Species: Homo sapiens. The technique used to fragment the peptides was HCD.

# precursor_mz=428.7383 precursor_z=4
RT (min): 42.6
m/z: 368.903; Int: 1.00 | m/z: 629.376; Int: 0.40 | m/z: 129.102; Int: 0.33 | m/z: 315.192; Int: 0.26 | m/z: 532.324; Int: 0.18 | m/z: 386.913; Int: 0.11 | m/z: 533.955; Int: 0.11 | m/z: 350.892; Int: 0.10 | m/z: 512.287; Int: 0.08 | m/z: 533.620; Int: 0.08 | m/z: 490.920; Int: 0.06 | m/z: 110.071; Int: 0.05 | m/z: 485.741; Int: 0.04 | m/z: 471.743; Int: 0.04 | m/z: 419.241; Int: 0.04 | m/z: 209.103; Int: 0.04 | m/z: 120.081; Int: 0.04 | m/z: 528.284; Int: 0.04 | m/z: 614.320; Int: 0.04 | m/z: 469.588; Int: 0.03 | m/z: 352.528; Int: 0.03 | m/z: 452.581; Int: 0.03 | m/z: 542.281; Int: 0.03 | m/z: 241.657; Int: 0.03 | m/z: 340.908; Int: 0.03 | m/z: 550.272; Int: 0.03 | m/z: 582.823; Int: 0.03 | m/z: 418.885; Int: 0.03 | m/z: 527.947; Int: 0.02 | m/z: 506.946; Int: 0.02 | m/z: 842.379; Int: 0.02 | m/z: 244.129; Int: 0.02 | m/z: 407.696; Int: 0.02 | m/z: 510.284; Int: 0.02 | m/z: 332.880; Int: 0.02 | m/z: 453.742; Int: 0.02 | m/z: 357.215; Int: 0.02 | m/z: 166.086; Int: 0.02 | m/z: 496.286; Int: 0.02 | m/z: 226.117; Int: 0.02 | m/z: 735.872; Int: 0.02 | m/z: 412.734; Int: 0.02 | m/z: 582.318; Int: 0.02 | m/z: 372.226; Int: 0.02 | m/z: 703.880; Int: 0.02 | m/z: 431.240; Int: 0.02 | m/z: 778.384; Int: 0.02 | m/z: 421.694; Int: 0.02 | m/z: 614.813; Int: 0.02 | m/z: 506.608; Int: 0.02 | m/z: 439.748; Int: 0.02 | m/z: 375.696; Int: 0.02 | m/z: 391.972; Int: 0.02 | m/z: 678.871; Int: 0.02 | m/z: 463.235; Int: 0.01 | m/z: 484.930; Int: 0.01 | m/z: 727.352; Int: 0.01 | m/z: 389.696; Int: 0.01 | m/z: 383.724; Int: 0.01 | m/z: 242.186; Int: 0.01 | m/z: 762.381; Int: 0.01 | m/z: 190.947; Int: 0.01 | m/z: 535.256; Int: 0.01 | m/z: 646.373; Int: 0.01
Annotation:
* 166.086 = y1
* 532.324 = y4
* 629.376 = y5
* 315.192 = y5++
* 383.724 = y6++
* 419.241 = y7++
* 550.272 = y9++
* 614.320 = y10++
* 452.581 = y11+++
* 735.872 = y12++
* 490.920 = y12+++
* 533.620 = y13+++
* 242.186 = b2
* 357.215 = b3
* 542.281 = b9++
* 582.318 = y10-CH4SO++
* 703.880 = y12-CH4SO++
* 372.226 = KDK internal
* 110.071 = imm H
* 120.081 = imm F
* 533.955 = y13+++ M+1
* 582.823 = y10-CH4SO++ M+1
Ranked matches:
  LKDKKM[+15.9949]DAHPPRLF (99%)
Modified residues: oxidation on M6
Monoisotopic mass: 1710.9239 Da
From protein: Gelsolin (GSN, P06396)
Species: Homo sapiens
Observed mass: 1710.924 Da
Stretches of unproven order: M6-D7, P11-L13